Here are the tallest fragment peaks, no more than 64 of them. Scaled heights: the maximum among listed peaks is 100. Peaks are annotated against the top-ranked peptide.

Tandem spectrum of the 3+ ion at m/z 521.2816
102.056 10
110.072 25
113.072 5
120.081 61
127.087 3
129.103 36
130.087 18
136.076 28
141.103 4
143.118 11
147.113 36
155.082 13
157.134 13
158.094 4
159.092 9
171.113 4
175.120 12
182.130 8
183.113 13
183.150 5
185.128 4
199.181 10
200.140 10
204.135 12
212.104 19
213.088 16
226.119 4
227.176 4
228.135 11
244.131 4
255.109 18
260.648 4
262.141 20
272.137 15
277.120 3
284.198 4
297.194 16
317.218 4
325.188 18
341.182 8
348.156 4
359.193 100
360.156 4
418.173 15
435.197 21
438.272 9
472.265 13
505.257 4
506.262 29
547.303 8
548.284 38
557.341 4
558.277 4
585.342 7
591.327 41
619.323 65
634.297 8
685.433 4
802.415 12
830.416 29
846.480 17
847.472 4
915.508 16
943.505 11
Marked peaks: [(120.081, "F immonium"), (127.087, "internal PG-CO"), (129.103, "y1-H2O"), (130.087, "y1-NH3"), (136.076, "Y immonium"), (143.118, "internal GL-CO"), (147.113, "y1"), (155.082, "internal PG"), (157.134, "internal LA-CO"), (171.113, "internal GL"), (185.128, "internal LA"), (199.181, "internal LI-CO"), (212.104, "internal PGG"), (213.088, "internal PD"), (226.119, "internal APG"), (227.176, "internal LI"), (228.135, "internal GGL"), (244.131, "y2-H2O"), (255.109, "b2-NH3"), (262.141, "y2"), (272.137, "b2"), (284.198, "internal GLI"), (325.188, "internal PGGL"), (341.182, "y3-H2O"), (359.193, "y3"), (360.156, "internal FPD"), (418.173, "b3-NH3"), (435.197, "b3"), (438.272, "internal PGGLI"), (472.265, "y9^2"), (506.262, "y4"), (548.284, "b4"), (585.342, "internal PGGLIF"), (591.327, "a5"), (619.323, "b5"), (830.416, "b8"), (846.480, "y8"), (915.508, "a9"), (943.505, "b9")]
Candidate sequences: {"DRYLAPGGLIFPDK": "99%"}
Chemical formula: C73H112N18O20
Calculated mass: 1560.8300 Da
Share of listed intensity explained: 80%
Backbone bonds with an ion: 11 of 13
Source protein: Protein arginine N-methyltransferase 1 (prm-1, Q7SD47)
Species: Neurospora crassa

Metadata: The sample material stems from Neurospora crassa. The sample: strain: FGSC 2489; genotype: wild type; medium: Vogel's salts, pre-grown on 2% sucrose; treatment: cellobiose; dose: 0.5%; time: 2 minute. The proteins had been digested by trypsin. The experiment used Q Exactive as its mass spectrometer.